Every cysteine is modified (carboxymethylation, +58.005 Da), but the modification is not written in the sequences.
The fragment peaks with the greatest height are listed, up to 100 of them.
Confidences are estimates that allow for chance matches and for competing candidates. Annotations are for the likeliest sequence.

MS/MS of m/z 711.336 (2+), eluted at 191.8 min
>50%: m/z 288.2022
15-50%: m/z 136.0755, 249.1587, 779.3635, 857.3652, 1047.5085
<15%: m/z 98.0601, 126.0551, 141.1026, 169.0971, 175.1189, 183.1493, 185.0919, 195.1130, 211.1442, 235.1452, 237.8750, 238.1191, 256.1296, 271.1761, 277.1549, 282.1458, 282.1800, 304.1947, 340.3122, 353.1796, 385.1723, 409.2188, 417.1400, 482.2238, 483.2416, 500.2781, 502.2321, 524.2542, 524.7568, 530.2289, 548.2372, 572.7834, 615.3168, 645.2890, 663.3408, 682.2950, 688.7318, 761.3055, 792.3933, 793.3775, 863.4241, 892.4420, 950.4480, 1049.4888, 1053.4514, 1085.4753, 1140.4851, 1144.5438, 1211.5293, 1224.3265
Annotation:
m/z 175.1189: y1
m/z 183.1493: a2
m/z 211.1442: b2
m/z 282.1800: b3
m/z 409.2188: y3
m/z 502.2321: a5
m/z 524.2542: y4
m/z 530.2289: b5
m/z 779.3635: y7
m/z 793.3775: b8-H2O
m/z 892.4420: y8
m/z 1053.4514: y9
m/z 1140.4851: y10
m/z 1211.5293: y11
Possible peptides:
#1 LPASCLPASDSFR 90%
Modifications: only the fixed ones; Formula: C61H96N16O21S; Backbone bonds with an ion: 8 of 12; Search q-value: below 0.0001; Precursor neutral mass: 1420.657 Da

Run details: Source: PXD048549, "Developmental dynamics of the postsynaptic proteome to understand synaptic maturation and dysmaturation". Organisms in this study: Callithrix jacchus and Mus musculus. Sample details: health: normal; time: adult; extract: postsynaptic density fraction. Protease: trypsin. Data were collected with HCD fragmentation on Q Exactive HF-X.